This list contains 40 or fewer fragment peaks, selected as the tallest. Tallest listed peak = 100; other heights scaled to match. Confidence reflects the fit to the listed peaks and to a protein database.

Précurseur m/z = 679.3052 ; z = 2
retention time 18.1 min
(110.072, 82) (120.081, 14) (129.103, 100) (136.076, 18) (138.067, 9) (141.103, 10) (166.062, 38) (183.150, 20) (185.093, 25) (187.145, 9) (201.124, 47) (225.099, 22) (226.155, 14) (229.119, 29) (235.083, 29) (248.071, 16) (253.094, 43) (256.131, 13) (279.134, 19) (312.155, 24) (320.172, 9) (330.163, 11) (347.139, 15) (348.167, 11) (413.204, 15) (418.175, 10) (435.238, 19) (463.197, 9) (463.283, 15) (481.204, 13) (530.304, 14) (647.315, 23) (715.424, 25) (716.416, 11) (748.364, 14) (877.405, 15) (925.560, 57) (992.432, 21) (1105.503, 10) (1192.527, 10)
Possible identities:
- [Formyl]-HSLDETPDRPY	85%
- something else	15%
PTMs: formylation on the N-terminus; Theoretical neutral mass: 1356.5946 Da; Error: +0.9 ppm; Matched intensity: 52%; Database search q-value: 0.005; Source protein: Putative dCTP deaminase (NITMOv2_3786, A0A0K2GHR9); Species: Nitrospira moscoviensis; Neutral mass: 1356.596 Da; Stretches of unproven order: P7-D8, P10-Y11
Annotated peaks:
(110.072, 82) [immonium H] (120.081, 14) [?] (129.103, 100) [?] (136.076, 18) [immonium Y] (138.067, 9) [a1] (141.103, 10) [?] (166.062, 38) [b1] (183.150, 20) [?] (185.093, 25) [?] (187.145, 9) [?] (201.124, 47) [int(SL)] (225.099, 22) [a2] (226.155, 14) [?] (229.119, 29) [int(LD)] (235.083, 29) [b2-H2O] (248.071, 16) [?] (253.094, 43) [b2] (256.131, 13) [?] (279.134, 19) [y2] (312.155, 24) [?] (320.172, 9) [?] (330.163, 11) [?] (347.139, 15) [?] (348.167, 11) [b3-H2O] (413.204, 15) [?] (418.175, 10) [?] (435.238, 19) [y3] (463.197, 9) [b4-H2O] (463.283, 15) [?] (481.204, 13) [b4] (530.304, 14) [?] (647.315, 23) [y5] (715.424, 25) [?] (716.416, 11) [?] (748.364, 14) [y6] (877.405, 15) [y7] (925.560, 57) [?] (992.432, 21) [y8] (1105.503, 10) [y9] (1192.527, 10) [?]

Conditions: The sample material stems from Nitrospira moscoviensis. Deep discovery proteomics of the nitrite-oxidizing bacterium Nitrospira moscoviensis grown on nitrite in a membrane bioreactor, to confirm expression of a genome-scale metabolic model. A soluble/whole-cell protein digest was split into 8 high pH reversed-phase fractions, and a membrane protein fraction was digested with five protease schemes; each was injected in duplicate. Conditions of this sample: strain: M-1; genome: NZ_CP011801.1; material: cells; medium: NOB mineral salts medium with nitrite; setting: membrane bioreactor, steady state; extract: membrane protein fraction (DDM solubilised). Digestion was done with chymotrypsin. Instrument for these spectra: Q Exactive.